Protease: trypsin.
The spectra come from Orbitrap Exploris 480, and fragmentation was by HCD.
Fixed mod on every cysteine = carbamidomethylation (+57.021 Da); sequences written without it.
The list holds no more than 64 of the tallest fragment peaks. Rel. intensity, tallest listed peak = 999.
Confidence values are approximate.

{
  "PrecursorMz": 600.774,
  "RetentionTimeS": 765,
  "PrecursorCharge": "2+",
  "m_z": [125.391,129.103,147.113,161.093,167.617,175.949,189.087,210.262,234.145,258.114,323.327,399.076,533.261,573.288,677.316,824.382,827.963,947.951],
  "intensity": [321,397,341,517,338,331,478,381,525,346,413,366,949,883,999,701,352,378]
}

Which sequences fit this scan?
- TSSTFGSPSDSK: confident, 99%

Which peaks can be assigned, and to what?
677.316 → y7
533.261 → y5
824.382 → y8
234.145 → y2
161.093 → a2
189.087 → b2
129.103 → y1-H2O
147.113 → y1